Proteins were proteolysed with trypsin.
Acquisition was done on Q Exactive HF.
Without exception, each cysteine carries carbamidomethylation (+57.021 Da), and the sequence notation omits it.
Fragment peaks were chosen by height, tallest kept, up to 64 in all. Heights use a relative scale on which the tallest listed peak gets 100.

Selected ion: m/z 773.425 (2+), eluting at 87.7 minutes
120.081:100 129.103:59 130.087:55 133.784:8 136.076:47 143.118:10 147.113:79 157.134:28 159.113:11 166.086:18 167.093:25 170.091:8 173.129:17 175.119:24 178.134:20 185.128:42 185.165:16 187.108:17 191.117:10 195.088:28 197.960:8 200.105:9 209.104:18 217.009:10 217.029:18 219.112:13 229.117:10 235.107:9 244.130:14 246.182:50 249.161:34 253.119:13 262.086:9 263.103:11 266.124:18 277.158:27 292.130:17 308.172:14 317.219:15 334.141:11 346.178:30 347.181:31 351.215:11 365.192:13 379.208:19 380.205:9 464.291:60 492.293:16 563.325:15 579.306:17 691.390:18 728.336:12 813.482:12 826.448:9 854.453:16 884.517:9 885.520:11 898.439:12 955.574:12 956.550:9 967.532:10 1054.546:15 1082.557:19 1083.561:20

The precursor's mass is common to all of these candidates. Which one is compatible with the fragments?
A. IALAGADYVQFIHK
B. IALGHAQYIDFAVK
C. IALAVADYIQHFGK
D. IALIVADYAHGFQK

The answer is IALGHAQYIDFAVK, option B. Matched b and y ions by option: 2 for A, 13 for B, 2 for C and 2 for D.

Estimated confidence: confident, 99%
What each peak is: [(120.081, "imm(F)"), (129.103, "y1-H2O"), (130.087, "y1-NH3"), (136.076, "imm(Y)"), (147.113, "y1"), (157.134, "a2"), (167.093, "GH-CO internal"), (185.128, "b2"), (191.117, "FA-CO internal"), (195.088, "GH internal"), (200.105, "AQ internal"), (209.104, "HA internal"), (219.112, "FA internal"), (229.117, "ID internal"), (235.107, "DF-CO internal"), (246.182, "y2"), (263.103, "DF internal"), (266.124, "GHA internal"), (292.130, "QY internal"), (308.172, "LGH internal"), (317.219, "y3"), (334.141, "DFA internal"), (379.208, "ALGH internal"), (464.291, "y4"), (492.293, "b5"), (563.325, "b6"), (579.306, "y5"), (691.390, "b7"), (854.453, "b8"), (967.532, "b9"), (1054.546, "y9"), (1082.557, "b10"), (1083.561, "b10 isotope")]